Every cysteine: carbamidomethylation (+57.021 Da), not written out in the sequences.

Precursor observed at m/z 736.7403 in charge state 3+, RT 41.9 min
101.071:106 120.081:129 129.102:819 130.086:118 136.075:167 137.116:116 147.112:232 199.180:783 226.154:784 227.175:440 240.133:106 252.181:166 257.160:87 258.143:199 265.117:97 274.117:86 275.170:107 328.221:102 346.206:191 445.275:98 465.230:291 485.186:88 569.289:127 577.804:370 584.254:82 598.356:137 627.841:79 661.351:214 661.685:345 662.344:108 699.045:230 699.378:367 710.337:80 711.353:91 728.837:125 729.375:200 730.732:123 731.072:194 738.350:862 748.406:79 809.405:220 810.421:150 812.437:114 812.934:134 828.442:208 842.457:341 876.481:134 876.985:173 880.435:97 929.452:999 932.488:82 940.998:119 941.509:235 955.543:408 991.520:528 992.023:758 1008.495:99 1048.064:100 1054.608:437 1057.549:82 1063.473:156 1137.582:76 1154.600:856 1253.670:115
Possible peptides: {"ILTEKEQIVPKPEEEVAQK": "secure"}
Explained intensity: 76%
Species: Homo sapiens
Measured neutral mass: 2207.199 Da
Residues the ladder does not order: E6-Q7, P12-E15
Identified fragments:
m/z 929.45: y8
m/z 1154.60: y10
m/z 129.10: y1-H2O
m/z 226.15: int PK
m/z 199.18: a2
m/z 992.02: y17^2 isotope
m/z 991.52: y17^2
m/z 227.18: b2
m/z 1054.61: b9
m/z 955.54: b8
m/z 577.80: y10^2
m/z 699.38: y18^3 isotope
m/z 661.69: y17^3 isotope
m/z 842.46: b7
m/z 465.23: y8^2
m/z 147.11: y1
m/z 699.05: y18^3
m/z 661.35: y17^3
m/z 258.14: y2-NH3
m/z 731.07: precursor-H2O^3 isotope
m/z 346.21: y3
m/z 876.99: y15^2 isotope
m/z 812.93: y14^2 isotope
m/z 876.48: y15^2
m/z 569.29: y10-NH3^2
m/z 730.73: precursor-H2O^3
m/z 941.00: y16^2
m/z 130.09: y1-NH3
m/z 1253.67: y11
m/z 812.44: y14^2
m/z 275.17: y2
m/z 101.07: Q immonium
m/z 328.22: b3
m/z 1048.06: y18^2
m/z 445.28: y4
m/z 485.19: int PEEE
m/z 257.16: y2-H2O
m/z 932.49: y16-NH3^2
m/z 584.25: int PEEEV
m/z 1057.55: y9
m/z 710.34: int PKPEEE
m/z 1137.58: y10-NH3

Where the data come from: Sample origin: Homo sapiens. Sample details: extract: whole proteome; method: triplex SILAC (light/medium/heavy), basic reversed-phase fractionation, Q Exactive; silac mix: light lenalidomide 1 uM, medium lenalidomide 10 uM, heavy DMSO; fraction: 20. Precursors were fragmented using HCD.